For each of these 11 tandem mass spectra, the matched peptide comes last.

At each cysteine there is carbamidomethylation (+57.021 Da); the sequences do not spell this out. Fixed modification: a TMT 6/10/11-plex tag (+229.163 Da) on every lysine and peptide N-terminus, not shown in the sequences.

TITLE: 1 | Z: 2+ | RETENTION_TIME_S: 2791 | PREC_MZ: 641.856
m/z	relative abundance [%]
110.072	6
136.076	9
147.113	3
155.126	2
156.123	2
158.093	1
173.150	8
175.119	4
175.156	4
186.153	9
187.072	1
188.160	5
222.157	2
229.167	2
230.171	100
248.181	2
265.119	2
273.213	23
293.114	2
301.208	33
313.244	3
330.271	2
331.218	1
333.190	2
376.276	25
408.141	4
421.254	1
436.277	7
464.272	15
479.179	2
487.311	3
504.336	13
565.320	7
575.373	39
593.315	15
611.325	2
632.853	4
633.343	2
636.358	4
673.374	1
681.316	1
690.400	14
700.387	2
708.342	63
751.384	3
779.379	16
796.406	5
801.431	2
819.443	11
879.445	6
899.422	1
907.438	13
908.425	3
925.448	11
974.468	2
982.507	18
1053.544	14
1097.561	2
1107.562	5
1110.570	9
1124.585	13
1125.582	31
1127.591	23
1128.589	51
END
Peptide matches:
1. AYEDAQK [0.99]
Monoisotopic mass: 1281.6971 Da | Intensity explained: 65%
Fragment ions: [(376.28, "y1"), (504.34, "y2"), (575.37, "y3"), (690.40, "y4"), (819.44, "y5"), (982.51, "y6"), (301.21, "b1"), (464.27, "b2"), (593.32, "b3"), (708.34, "b4"), (779.38, "b5"), (907.44, "b6"), (487.31, "y2-NH3"), (673.37, "y4-NH3"), (801.43, "y5-H2O"), (273.21, "a1"), (436.28, "a2"), (565.32, "a3"), (751.38, "a5"), (879.45, "a6"), (632.85, "precursor-H2O++"), (633.34, "precursor-NH3++"), (187.07, "int(DA)"), (265.12, "int(YE-CO)"), (293.11, "int(YE)"), (408.14, "int(YED)"), (479.18, "int(YEDA)"), (136.08, "immonium Y"), (230.17, "cleaved tag")]

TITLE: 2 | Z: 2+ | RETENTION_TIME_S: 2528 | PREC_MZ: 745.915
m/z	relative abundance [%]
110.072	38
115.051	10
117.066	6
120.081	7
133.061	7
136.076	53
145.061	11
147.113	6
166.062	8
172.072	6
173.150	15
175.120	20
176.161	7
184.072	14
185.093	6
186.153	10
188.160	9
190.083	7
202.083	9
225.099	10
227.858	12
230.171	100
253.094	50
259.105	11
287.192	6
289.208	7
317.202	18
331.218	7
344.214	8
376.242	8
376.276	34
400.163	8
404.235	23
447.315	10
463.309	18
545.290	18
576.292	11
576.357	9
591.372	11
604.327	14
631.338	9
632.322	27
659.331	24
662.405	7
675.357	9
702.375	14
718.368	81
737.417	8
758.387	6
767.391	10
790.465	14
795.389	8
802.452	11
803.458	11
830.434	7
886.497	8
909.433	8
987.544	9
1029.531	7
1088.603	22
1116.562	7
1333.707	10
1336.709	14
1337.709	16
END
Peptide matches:
1. SSPAEGAAQSK [0.90]
Monoisotopic mass: 1489.8142 Da | Intensity explained: 25%
Fragment ions: [(376.28, "y1"), (463.31, "y2"), (591.37, "y3"), (662.41, "y4"), (790.47, "y6"), (317.20, "b1"), (404.24, "b2"), (758.39, "b6"), (289.21, "a1"), (376.24, "a2"), (230.17, "cleaved tag")]

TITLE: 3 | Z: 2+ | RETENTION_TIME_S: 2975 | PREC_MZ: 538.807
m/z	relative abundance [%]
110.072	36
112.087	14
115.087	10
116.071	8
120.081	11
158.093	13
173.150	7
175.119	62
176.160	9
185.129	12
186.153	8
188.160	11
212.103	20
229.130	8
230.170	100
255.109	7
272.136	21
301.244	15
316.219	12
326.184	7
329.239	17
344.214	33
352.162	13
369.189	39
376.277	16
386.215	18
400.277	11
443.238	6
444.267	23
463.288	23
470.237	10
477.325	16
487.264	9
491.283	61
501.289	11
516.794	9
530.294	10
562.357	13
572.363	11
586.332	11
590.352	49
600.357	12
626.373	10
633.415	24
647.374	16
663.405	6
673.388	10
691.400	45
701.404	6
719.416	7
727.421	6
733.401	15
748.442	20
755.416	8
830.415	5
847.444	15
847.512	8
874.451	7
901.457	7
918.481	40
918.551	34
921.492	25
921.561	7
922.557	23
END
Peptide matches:
1. NFVTPNR [0.99]
Monoisotopic mass: 1075.5977 Da | Intensity explained: 53% | Protein: Proton-coupled zinc antiporter SLC30A9, mitochondrial (ZnT49B, A1Z935) | Organism: Drosophila melanogaster
Fragment ions: [(175.12, "y1"), (386.22, "y3"), (487.26, "y4"), (586.33, "y5"), (733.40, "y6"), (344.21, "b1"), (491.28, "b2"), (590.35, "b3"), (691.40, "b4"), (158.09, "y1-NH3"), (272.14, "y2-NH3"), (369.19, "y3-NH3"), (470.24, "y4-NH3"), (673.39, "b4-H2O"), (316.22, "a1"), (463.29, "a2"), (562.36, "a3"), (663.41, "a4"), (530.29, "precursor-NH3++"), (212.10, "int(PN)"), (112.09, "immonium R-NH3"), (120.08, "immonium F"), (230.17, "cleaved tag")]

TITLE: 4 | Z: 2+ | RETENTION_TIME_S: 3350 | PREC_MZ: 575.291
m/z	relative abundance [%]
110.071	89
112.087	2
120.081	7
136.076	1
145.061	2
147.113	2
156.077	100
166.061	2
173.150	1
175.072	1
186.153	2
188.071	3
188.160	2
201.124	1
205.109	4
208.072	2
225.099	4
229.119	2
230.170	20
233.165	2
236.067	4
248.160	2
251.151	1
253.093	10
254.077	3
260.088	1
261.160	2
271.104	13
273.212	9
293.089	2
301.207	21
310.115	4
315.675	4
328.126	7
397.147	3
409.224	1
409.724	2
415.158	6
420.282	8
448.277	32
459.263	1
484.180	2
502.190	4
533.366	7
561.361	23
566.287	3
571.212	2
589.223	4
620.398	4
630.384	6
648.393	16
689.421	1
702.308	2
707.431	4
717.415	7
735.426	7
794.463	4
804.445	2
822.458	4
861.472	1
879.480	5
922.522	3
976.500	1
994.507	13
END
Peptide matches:
1. AFLSSSGDH [0.99]
Monoisotopic mass: 1148.5665 Da | Intensity explained: 90% | Protein: Glycine cleavage system H protein, mitochondrial (ppl, Q9U616) | Organism: Drosophila melanogaster
Fragment ions: [(156.08, "y1"), (271.10, "y2"), (328.13, "y3"), (415.16, "y4"), (502.19, "y5"), (589.22, "y6"), (702.31, "y7"), (301.21, "b1"), (448.28, "b2"), (561.36, "b3"), (648.39, "b4"), (735.43, "b5"), (822.46, "b6"), (879.48, "b7"), (994.51, "b8"), (253.09, "y2-H2O"), (310.12, "y3-H2O"), (397.15, "y4-H2O"), (484.18, "y5-H2O"), (571.21, "y6-H2O"), (630.38, "b4-H2O"), (717.42, "b5-H2O"), (804.45, "b6-H2O"), (861.47, "b7-H2O"), (976.50, "b8-H2O"), (273.21, "a1"), (420.28, "a2"), (533.37, "a3"), (620.40, "a4"), (707.43, "a5"), (794.46, "a6"), (566.29, "precursor-H2O++"), (145.06, "int(SG)"), (175.07, "int(SS)"), (201.12, "int(LS)"), (233.17, "int(FL-CO)"), (260.09, "int(SGD)"), (261.16, "int(FL)"), (110.07, "immonium H"), (120.08, "immonium F"), (230.17, "cleaved tag")]

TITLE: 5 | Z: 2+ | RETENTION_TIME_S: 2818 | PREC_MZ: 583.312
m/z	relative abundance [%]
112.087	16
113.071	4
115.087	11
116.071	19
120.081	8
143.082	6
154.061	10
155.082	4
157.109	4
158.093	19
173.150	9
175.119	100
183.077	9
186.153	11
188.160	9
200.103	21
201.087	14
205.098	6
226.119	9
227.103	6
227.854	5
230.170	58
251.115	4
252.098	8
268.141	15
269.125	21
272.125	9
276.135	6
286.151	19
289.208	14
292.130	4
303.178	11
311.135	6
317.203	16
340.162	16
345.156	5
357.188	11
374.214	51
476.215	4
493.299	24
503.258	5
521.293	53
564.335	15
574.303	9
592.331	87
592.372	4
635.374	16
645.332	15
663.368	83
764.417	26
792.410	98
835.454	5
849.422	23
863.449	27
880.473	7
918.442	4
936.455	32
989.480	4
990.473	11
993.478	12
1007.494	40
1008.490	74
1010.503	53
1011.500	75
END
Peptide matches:
1. SGFAAEAQR [0.99]
Monoisotopic mass: 1164.6090 Da | Intensity explained: 64% | Protein: Transgelin (Chd64, Q9VZI1) | Organism: Drosophila melanogaster
Fragment ions: [(175.12, "y1"), (303.18, "y2"), (374.21, "y3"), (503.26, "y4"), (645.33, "y6"), (849.42, "y8"), (317.20, "b1"), (521.29, "b3"), (592.33, "b4"), (663.37, "b5"), (792.41, "b6"), (863.45, "b7"), (157.11, "y1-H2O"), (158.09, "y1-NH3"), (286.15, "y2-NH3"), (357.19, "y3-NH3"), (289.21, "a1"), (493.30, "a3"), (564.34, "a4"), (635.37, "a5"), (764.42, "a6"), (835.45, "a7"), (115.09, "int(AA-CO)"), (143.08, "int(AA)"), (183.08, "int(AE-H2O)"), (200.10, "int(AQ)"), (201.09, "int(AE)"), (205.10, "int(GF)"), (272.13, "int(AAE)"), (276.14, "int(GFA)"), (112.09, "immonium R-NH3"), (120.08, "immonium F"), (230.17, "cleaved tag")]

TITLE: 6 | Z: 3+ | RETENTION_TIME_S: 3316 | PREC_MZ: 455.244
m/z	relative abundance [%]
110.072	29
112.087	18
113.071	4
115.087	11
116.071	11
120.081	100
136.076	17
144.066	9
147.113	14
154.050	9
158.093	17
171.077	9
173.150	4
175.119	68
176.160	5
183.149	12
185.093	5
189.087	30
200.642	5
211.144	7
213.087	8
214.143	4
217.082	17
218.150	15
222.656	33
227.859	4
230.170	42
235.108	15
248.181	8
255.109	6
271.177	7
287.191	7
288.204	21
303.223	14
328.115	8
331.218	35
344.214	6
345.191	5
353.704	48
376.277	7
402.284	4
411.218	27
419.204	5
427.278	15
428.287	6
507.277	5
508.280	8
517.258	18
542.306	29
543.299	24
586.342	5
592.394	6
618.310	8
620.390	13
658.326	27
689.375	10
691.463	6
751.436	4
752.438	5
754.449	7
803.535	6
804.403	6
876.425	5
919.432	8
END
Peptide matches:
1. TPDDFDRLR [0.99]
Monoisotopic mass: 1362.7095 Da | Intensity explained: 63%
Fragment ions: [(175.12, "y1"), (288.20, "y2"), (222.66, "y3++"), (353.70, "y5++"), (411.22, "y6++"), (517.26, "y8++"), (331.22, "b1"), (543.30, "b3"), (658.33, "b4"), (158.09, "y1-NH3"), (271.18, "y2-NH3"), (427.28, "y3-NH3"), (214.14, "y3-NH3++"), (542.31, "y4-NH3"), (689.38, "y5-NH3"), (345.19, "y5-NH3++"), (804.40, "y6-NH3"), (919.43, "y7-NH3"), (303.22, "a1"), (185.09, "int(PD-CO)"), (213.09, "int(PD)"), (328.12, "int(PDD)"), (419.20, "int(FDR)"), (112.09, "immonium R-NH3"), (120.08, "immonium F"), (230.17, "cleaved tag")]

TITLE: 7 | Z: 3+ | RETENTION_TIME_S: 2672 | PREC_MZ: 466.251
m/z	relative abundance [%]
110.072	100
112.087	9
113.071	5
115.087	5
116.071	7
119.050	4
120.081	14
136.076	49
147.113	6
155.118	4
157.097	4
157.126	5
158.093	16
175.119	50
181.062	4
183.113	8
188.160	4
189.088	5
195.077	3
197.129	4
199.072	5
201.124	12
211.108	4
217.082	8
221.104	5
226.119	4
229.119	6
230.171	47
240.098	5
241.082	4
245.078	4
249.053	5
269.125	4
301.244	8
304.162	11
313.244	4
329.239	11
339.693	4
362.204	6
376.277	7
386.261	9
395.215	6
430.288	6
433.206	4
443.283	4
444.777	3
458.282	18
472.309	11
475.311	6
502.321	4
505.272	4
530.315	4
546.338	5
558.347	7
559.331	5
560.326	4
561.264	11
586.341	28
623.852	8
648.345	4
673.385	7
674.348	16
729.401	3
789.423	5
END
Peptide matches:
1. VEQHLQEER [0.99]
Monoisotopic mass: 1395.7309 Da | Intensity explained: 53% | Protein: Coatomer subunit beta' (beta'COP, O62621) | Organism: Drosophila melanogaster
Fragment ions: [(175.12, "y1"), (304.16, "y2"), (433.21, "y3"), (561.26, "y4"), (674.35, "y5"), (329.24, "b1"), (458.28, "b2"), (586.34, "b3"), (362.20, "b4++"), (158.09, "y1-NH3"), (301.24, "a1"), (430.29, "a2"), (558.35, "a3"), (110.07, "immonium H"), (112.09, "immonium R-NH3"), (230.17, "cleaved tag")]

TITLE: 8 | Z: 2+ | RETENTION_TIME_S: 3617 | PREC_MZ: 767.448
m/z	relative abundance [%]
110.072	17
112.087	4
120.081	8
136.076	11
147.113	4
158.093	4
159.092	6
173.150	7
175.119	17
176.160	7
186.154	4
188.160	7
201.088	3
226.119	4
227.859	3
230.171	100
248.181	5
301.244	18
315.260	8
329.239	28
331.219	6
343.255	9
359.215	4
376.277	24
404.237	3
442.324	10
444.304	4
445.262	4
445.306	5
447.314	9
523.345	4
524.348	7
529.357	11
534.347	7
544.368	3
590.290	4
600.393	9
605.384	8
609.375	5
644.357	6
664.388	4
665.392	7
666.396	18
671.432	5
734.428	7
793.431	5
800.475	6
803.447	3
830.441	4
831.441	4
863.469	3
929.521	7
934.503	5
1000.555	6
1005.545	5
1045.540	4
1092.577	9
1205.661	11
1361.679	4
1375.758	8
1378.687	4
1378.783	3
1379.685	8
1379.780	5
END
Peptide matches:
1. VLSAAEEASAK [0.99]
Monoisotopic mass: 1532.8816 Da | Intensity explained: 52% | Protein: Signal recognition particle receptor subunit alpha homolog (SrpRalpha, Q9U5L1) | Organism: Drosophila melanogaster
Fragment ions: [(376.28, "y1"), (447.31, "y2"), (534.35, "y3"), (605.38, "y4"), (734.43, "y5"), (863.47, "y6"), (934.50, "y7"), (1005.55, "y8"), (1092.58, "y9"), (1205.66, "y10"), (329.24, "b1"), (442.32, "b2"), (529.36, "b3"), (600.39, "b4"), (671.43, "b5"), (800.48, "b6"), (929.52, "b7"), (1000.56, "b8"), (301.24, "a1"), (230.17, "cleaved tag")]

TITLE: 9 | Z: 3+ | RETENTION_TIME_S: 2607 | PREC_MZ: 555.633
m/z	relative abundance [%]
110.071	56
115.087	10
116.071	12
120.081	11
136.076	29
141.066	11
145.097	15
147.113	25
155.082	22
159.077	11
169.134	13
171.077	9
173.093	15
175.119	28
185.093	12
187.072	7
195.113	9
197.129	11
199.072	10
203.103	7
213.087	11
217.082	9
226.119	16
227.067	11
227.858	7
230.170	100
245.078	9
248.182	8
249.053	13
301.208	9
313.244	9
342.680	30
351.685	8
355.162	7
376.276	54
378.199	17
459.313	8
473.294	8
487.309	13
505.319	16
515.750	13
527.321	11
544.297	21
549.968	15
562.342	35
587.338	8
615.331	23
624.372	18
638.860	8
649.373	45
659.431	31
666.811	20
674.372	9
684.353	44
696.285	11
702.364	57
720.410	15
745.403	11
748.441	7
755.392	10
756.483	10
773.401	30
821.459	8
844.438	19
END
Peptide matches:
1. AEGGASAATASGEK [0.99]
Monoisotopic mass: 1663.8783 Da | Intensity explained: 45% | Protein: LD33689p (R5_2R:11947059..11948303, Q7K4L9) | Organism: Drosophila melanogaster
Fragment ions: [(376.28, "y1"), (505.32, "y2"), (562.34, "y3"), (649.37, "y4"), (720.41, "y5"), (821.46, "y6"), (301.21, "b1"), (544.30, "b4"), (615.33, "b5"), (702.36, "b6"), (773.40, "b7"), (844.44, "b8"), (487.31, "y2-H2O"), (684.35, "b6-H2O"), (755.39, "b7-H2O"), (587.34, "a5"), (674.37, "a6"), (745.40, "a7"), (230.17, "cleaved tag")]

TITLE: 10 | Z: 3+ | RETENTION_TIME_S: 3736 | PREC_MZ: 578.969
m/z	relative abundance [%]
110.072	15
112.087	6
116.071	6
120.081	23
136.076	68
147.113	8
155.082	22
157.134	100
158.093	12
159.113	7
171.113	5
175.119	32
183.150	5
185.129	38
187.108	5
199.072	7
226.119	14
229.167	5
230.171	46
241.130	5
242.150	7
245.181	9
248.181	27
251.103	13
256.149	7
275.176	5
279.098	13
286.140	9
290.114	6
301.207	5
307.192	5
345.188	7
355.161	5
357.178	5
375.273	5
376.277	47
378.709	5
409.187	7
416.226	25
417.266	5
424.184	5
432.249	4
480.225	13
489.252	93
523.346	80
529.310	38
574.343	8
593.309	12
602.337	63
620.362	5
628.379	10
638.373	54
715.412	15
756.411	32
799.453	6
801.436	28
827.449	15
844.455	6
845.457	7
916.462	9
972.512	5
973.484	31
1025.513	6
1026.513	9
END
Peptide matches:
1. SGDLPGAESVLASM(+15.99)R [0.99]
Monoisotopic mass: 1733.8821 Da | Intensity explained: 40%
Fragment ions: [(175.12, "y1"), (409.19, "y3"), (480.23, "y4"), (593.31, "y5"), (489.25, "b3"), (602.34, "b4"), (756.41, "b6"), (827.45, "b7"), (158.09, "y1-NH3"), (345.19, "y3-CH4SO"), (416.23, "y4-CH4SO"), (529.31, "y5-CH4SO"), (628.38, "y6-CH4SO"), (715.41, "y7-CH4SO"), (844.46, "y8-CH4SO"), (972.51, "y10-CH4SO"), (1025.51, "b9-H2O"), (574.34, "a4"), (799.45, "a7"), (226.12, "int(PGA)"), (286.14, "int(GDL)"), (355.16, "int(PGAE)"), (112.09, "immonium R-NH3"), (230.17, "cleaved tag")]

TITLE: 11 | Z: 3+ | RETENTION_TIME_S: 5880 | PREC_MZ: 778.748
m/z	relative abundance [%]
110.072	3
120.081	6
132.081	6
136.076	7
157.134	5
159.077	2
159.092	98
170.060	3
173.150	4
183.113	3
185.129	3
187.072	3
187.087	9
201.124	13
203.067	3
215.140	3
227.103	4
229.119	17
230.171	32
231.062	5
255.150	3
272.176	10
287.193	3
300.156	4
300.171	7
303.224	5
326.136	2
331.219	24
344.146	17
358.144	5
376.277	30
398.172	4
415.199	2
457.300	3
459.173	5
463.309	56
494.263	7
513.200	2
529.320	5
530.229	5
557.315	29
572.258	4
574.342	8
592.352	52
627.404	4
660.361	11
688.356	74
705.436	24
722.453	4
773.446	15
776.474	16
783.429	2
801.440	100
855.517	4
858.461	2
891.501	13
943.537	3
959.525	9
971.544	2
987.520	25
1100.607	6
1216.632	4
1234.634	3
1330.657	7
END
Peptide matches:
1. TPEMLWLDDLDALESK [0.99]
Monoisotopic mass: 2333.2230 Da | Intensity explained: 89% | Protein: DNA topoisomerase 2 (Top2, P15348) | Organism: Drosophila melanogaster
Fragment ions: [(376.28, "y1"), (463.31, "y2"), (592.35, "y3"), (705.44, "y4"), (776.47, "y5"), (891.50, "y6"), (1234.63, "y9"), (331.22, "b1"), (557.32, "b3"), (688.36, "b4"), (801.44, "b5"), (987.52, "b6"), (1100.61, "b7"), (1330.66, "b9"), (574.34, "y3-H2O"), (1216.63, "y9-H2O"), (783.43, "b5-H2O"), (303.22, "a1"), (529.32, "a3"), (660.36, "a4"), (773.45, "a5"), (959.53, "a6"), (157.13, "int(AL-CO)"), (159.08, "int(DA-CO)"), (185.13, "int(AL)"), (187.07, "int(DA)"), (201.12, "int(LD-CO)"), (203.07, "int(DD-CO)"), (227.10, "int(PE)"), (229.12, "int(LD)"), (231.06, "int(DD)"), (272.18, "int(LW-CO)"), (300.16, "int(LDA)"), (300.17, "int(LW)"), (344.15, "int(LDD)"), (358.14, "int(PEM)"), (415.20, "int(WLD)"), (459.17, "int(DDLD)"), (530.23, "int(WLDD)"), (159.09, "immonium W"), (230.17, "cleaved tag")]

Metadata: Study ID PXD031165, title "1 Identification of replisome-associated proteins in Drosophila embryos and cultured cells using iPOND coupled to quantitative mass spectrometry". The sample material stems from Drosophila melanogaster. Sample conditions: extract: iPOND streptavidin pull-down of EdU-labelled nascent chromatin; multiplexed conditions: EdU pulse and thymidine chase replicates. The proteins underwent trypsin digestion. The spectra were recorded with HCD fragmentation.